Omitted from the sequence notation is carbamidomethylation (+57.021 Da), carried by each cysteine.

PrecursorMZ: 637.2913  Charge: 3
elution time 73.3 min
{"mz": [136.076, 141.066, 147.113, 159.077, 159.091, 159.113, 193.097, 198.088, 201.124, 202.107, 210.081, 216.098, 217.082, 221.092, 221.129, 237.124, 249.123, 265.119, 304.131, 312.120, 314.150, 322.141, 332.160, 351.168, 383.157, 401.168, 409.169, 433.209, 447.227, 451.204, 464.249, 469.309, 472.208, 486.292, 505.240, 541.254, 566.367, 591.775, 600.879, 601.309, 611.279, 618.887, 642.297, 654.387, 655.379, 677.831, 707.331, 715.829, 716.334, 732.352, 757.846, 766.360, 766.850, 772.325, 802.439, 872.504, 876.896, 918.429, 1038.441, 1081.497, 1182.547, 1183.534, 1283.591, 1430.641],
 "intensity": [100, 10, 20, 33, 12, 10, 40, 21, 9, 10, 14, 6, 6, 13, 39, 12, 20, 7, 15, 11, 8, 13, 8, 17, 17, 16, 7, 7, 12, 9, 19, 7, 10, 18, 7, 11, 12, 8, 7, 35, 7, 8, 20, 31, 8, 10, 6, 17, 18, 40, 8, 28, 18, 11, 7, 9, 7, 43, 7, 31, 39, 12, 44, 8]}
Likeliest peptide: ASGYTFTTYWMHW[Dioxidation]VK (prob. 0.90)
Calculated mass: 1908.8505 Da
Error: +0.8 ppm
Intensity explained: 69%
Backbone bonds with an ion: 12 of 14
Protein: ScFv 6H8 protein (scFv 6H8, Q7TQM2)
Position in protein: 24-38
Neutral mass: 1908.852 Da
Order not shown by the fragments: A1-S2, W13-V14
Annotation: 147.113 -> y1 +K; 464.249 -> y3 +W[Dioxidation]V; 601.309 -> y4 +H; 732.352 -> y5 +M; 918.429 -> y6 +W; 1081.497 -> y7 +Y; 541.254 -> y7(2+); 1182.547 -> y8 +T; 591.775 -> y8(2+); 1283.591 -> y9 +T; 642.297 -> y9(2+); 1430.641 -> y10 +F; 715.829 -> y10(2+); 766.360 -> y11(2+) +T; 159.077 -> b2 +AS; 216.098 -> b3 +G; 447.227 -> y3-17; 451.204 -> y6-17(2+); 757.846 -> y11-17(2+); 141.066 -> b2-18; 198.088 -> b3-18; 193.097 -> GY-28 internal; 221.092 -> GY internal; 221.129 -> TF-28 internal; 237.124 -> YT-28 internal; 249.123 -> TF internal; 265.119 -> YT internal; 304.131 -> GYT-18 internal; 322.141 -> GYT internal; 409.169 -> SGYT internal; 136.076 -> immonium Y; 159.091 -> immonium W; 716.334 -> y10(2+) 13C

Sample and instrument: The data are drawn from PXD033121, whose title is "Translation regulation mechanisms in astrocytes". The sample derives from Mus musculus. The enzyme used for digestion was trypsin. Instrument: Q Exactive HF (fragmentation by HCD).